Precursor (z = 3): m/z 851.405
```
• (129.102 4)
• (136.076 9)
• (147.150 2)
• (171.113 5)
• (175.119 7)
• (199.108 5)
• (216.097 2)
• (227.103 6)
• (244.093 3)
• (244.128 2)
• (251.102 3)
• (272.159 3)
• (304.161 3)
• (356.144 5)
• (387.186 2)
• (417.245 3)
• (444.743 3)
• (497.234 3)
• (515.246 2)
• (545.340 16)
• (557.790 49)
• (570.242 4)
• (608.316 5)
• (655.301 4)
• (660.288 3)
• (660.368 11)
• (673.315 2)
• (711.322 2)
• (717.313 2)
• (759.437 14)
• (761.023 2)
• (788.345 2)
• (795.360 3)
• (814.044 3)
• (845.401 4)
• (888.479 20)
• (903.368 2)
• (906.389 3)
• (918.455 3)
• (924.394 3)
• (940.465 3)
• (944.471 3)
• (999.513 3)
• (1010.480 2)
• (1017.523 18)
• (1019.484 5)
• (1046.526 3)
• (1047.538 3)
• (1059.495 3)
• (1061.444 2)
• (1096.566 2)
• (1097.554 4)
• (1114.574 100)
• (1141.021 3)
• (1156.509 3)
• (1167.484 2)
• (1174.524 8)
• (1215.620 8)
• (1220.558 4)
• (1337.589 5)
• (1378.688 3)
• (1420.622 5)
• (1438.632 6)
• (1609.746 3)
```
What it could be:
- LGTN(+0.98)QSDKVDDYTPEEVDKIER [90%]
- LGTNQ(+0.98)SDKVDDYTPEEVDKIER [5%]
Explained intensity: 87%
From protein: Structural maintenance of chromosomes protein 4 (SMC4, Q12267)
Location: 835-856
Organism: Saccharomyces cerevisiae
Precursor neutral mass: 2551.193 Da
Peak annotations (first sequence): 136.076 -> immonium Y | 171.113 -> b2 | 175.119 -> y1 | 199.108 -> internal-TP | 216.097 -> internal-QS | 227.103 -> internal-PE | 244.093 -> internal-N(+0.98)Q | 244.128 -> internal-DK | 272.159 -> b3 | 304.161 -> y2 | 356.144 -> internal-PEE | 387.186 -> b4 | 417.245 -> y3 | 444.743 -> y7 2+ | 497.234 -> b5-H2O | 515.246 -> b5 | 545.340 -> y4 | 557.790 -> y9 2+ | 570.242 -> internal-PEEVD | 608.316 -> y10 2+ | 660.288 -> b12-H2O 2+ | 660.368 -> y5 | 759.437 -> y6 | 761.023 -> y19 3+ | 845.401 -> b8 | 888.479 -> y7 | 918.455 -> y15 2+ | 944.471 -> b9 | 999.513 -> y8-H2O | 1010.480 -> y17-H2O 2+ | 1017.523 -> y8 | 1019.484 -> y17 2+ | 1059.495 -> b10 | 1096.566 -> y9-H2O | 1097.554 -> y9-NH3 | 1114.574 -> y9 | 1141.021 -> y19 2+ | 1156.509 -> b11-H2O | 1174.524 -> b11 | 1215.620 -> y10 | 1337.589 -> b12 | 1378.688 -> y11 | 1420.622 -> b13-H2O | 1438.632 -> b13

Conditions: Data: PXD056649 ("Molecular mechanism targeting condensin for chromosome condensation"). Taxon: Saccharomyces cerevisiae. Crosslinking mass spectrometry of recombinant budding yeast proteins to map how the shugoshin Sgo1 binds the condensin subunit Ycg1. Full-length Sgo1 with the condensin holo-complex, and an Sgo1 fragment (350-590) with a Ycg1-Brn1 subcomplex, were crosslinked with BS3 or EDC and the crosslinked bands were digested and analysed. Sample details: material: recombinant full-length Sgo1 with condensin holo-complex; treatment: BS3 crosslinking; extract: gel band, GluC then trypsin digest. The digest was prepared with trypsin. Note that the instrument was Orbitrap Fusion Lumos.